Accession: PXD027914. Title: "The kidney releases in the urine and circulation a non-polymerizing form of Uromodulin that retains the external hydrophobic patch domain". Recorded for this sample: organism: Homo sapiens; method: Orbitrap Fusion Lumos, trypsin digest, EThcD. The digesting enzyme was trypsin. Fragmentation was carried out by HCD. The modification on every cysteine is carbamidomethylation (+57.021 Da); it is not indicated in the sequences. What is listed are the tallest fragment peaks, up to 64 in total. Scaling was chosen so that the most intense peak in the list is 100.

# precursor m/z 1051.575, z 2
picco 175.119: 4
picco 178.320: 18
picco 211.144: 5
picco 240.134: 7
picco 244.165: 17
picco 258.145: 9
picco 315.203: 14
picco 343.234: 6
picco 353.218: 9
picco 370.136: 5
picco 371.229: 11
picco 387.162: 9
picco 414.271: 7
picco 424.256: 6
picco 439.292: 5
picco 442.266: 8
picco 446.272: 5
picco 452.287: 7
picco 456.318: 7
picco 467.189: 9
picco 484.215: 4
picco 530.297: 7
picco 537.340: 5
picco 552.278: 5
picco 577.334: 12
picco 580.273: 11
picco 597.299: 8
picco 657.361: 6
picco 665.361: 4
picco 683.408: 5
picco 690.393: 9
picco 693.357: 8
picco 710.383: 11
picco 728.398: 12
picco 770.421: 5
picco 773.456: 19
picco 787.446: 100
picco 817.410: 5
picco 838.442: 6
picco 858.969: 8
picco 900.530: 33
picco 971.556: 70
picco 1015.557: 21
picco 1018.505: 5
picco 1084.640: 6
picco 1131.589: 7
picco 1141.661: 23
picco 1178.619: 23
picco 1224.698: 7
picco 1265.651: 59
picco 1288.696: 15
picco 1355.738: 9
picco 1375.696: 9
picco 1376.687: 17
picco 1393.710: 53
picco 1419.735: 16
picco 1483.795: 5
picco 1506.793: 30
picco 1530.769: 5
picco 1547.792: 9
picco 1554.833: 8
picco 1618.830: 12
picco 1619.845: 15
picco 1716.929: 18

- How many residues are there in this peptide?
  Its length is 20 residues.

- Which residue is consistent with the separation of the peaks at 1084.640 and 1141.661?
  The interval measures 57.021 and matches glycine (G), residue mass 57.021.

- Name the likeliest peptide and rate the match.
  LGSLLAQMM[Oxidation]GLPTPVYVAPK
Reliability: confident, 98%

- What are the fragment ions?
  b3-H2O 240.134; y2 244.165; b3 258.145; y3 315.203; a4 343.234; b4-H2O 353.218; b4 371.229; y4 414.271; PVYVA internal 530.297; b6-H2O 537.340; y5 577.334; PTPVYV internal 657.361; b7 683.408; y7 773.456; y9 971.556; b10 1018.505; y10 1084.640; b11 1131.589; y11 1141.661; y12-CH4SO 1224.698; y12 1288.696; y13-CH4SO 1355.738; y13 1419.735; y14-CH4SO 1483.795; y14-NH3 1530.769; y14 1547.792; y15-CH4SO 1554.833; y15 1618.830; y15 13C 1619.845

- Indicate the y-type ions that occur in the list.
  y2, y3, y4, y5, y7, y9, y10, y11, y12, y13, y14 and y15.

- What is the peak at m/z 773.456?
  The peak at m/z 773.456 is the ion y7, which here means the last 7 residues (PVYVAPK), charge 1+.

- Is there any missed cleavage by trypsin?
  It has none.

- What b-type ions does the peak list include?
  b3, b4, b7, b10 and b11.